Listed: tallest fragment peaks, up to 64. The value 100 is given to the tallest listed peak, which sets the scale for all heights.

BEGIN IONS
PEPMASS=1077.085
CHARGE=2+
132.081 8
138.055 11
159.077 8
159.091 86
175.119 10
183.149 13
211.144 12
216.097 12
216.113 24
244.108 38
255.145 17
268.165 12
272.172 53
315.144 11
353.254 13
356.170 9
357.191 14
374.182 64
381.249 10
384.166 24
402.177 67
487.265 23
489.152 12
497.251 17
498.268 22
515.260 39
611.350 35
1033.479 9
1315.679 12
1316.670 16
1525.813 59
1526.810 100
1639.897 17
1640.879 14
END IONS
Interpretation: SAGWIIPIGLLFC(+57.02)NLPEPR
Assignment confidence: 99%
Mods: carbamidomethylation on C13
Formula: C101H157N25O25S
Calculated mass: 2152.1503 Da
Measured neutral mass: 2152.155 Da
Fragment ions: 159.077 = b2, 159.091 = Imm-W, 175.119 = y1, 183.149 = internal IP-CO, 211.144 = internal IP, 216.097 = b3, 216.113 = internal GW-CO, 244.108 = internal GW, 255.145 = y2-NH3, 268.165 = internal PIG, 272.172 = y2, 315.144 = internal AGW, 357.191 = internal GWI, 374.182 = a4, 381.249 = internal IPIG, 384.166 = b4-H2O, 402.177 = b4, 487.265 = a5, 497.251 = b5-H2O, 498.268 = y4, 515.260 = b5, 611.350 = y5, 1315.679 = y11, 1525.813 = y13, 1526.810 = y13 M+1

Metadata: Sample source (organism): Rattus norvegicus. The study defines the protein composition of scent marks deposited by female rats and compares it with voided urine and clitoral gland extracts to identify the tissue origin of scent proteins. Samples come from Brown Norway and Wistar Han laboratory females and from wild-caught females, and were analysed by label-free quantitative proteomics. Peptides were generated by digestion with trypsin.